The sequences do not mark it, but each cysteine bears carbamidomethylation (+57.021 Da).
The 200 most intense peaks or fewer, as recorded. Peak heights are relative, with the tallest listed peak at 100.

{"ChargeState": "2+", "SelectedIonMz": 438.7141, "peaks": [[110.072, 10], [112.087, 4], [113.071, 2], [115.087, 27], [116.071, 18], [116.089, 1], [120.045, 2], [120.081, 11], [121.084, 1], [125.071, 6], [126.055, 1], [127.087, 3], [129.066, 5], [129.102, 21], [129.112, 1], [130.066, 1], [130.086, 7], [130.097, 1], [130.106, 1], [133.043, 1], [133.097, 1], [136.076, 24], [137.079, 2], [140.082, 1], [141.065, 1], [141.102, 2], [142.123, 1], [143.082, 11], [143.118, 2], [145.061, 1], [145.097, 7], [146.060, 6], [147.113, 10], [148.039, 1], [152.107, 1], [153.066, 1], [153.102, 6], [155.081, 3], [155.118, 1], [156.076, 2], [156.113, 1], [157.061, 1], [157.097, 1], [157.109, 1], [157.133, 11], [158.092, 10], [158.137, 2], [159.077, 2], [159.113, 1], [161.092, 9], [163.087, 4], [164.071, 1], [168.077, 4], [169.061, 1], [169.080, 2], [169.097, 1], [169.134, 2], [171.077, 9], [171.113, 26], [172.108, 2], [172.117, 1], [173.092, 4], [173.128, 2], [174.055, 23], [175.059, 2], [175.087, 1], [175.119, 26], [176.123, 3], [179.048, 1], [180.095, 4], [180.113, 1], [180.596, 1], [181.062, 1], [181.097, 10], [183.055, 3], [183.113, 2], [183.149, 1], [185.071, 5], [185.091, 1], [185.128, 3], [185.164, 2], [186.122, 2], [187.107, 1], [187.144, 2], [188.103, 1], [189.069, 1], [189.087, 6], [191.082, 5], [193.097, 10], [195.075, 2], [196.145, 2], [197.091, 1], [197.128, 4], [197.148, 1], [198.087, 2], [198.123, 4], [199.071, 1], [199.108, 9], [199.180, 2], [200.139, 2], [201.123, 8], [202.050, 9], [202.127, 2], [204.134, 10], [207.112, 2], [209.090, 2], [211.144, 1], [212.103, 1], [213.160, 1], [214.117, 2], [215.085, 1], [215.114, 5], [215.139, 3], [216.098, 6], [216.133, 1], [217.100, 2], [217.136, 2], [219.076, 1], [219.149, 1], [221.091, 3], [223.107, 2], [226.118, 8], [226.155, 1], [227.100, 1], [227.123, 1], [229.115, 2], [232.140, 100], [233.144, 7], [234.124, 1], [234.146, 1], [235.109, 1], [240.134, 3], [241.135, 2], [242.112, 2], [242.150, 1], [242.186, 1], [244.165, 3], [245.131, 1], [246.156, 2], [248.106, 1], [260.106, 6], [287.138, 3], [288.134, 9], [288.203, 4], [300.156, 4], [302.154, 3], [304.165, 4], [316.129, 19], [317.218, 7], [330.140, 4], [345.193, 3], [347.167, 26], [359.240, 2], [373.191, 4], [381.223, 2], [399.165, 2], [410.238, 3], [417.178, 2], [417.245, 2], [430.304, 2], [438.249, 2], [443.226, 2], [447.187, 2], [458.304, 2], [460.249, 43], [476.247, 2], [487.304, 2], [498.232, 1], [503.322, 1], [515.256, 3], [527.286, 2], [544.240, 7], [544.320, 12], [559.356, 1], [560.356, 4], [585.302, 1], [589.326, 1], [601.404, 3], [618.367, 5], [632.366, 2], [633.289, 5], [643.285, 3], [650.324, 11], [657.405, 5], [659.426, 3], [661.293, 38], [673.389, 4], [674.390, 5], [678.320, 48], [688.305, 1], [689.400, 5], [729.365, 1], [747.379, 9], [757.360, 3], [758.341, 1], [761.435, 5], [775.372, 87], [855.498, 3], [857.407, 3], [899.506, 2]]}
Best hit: TPW[Dioxidation]LDGR (fairly confident)
PTMs: dioxidation on W3; Chemical formula: C38H57N11O13; Mass error: -0.1 ppm; Share of listed intensity explained: 45%; Bond coverage: 6 of 6; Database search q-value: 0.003; Source protein: Peptidyl-prolyl cis-trans isomerase (LOC118266399, A0A2H1VPI2); Residues: 145-151; Protein's organism: Spodoptera frugiperda; Observed mass: 875.414 Da; Residues the ladder does not order: none
Peak annotations: {"175.119": "y1+", "232.140": "y2+", "347.167": "y3+", "460.249": "y4+", "678.320": "y5+", "775.372": "y6+", "199.108": "b2+", "417.178": "b3+", "157.109": "y1-H2O+", "158.092": "y1-NH3+", "215.114": "y2-NH3+", "330.140": "y3-NH3+", "443.226": "y4-NH3+", "661.293": "y5-NH3+", "757.360": "y6-H2O+", "758.341": "y6-NH3+", "181.097": "b2-H2O+", "399.165": "b3-H2O+", "171.113": "a2+", "288.134": "PW[Dioxidation]-CO internal", "316.129": "PW[Dioxidation] internal", "447.187": "W[Dioxidation]LD internal", "544.240": "PW[Dioxidation]LD internal", "112.087": "immonium R-NH3", "129.112": "immonium R", "172.117": "a2+ isotope", "176.123": "y1+ isotope", "233.144": "y2+ isotope", "234.146": "y2+ 2nd isotope"}

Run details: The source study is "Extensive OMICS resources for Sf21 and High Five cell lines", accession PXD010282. The study's record names Spodoptera frugiperda and Trichoplusia ni. Conditions of this sample: strain: Sf21; material: cells; extract: tryptic peptides, high pH reversed-phase prefractionated; method: MaxQuant Andromeda peak list, HCD FTMS. The proteins had been digested by trypsin. Fragment peaks have been charge-reduced to 1+ wherever their charge could be determined.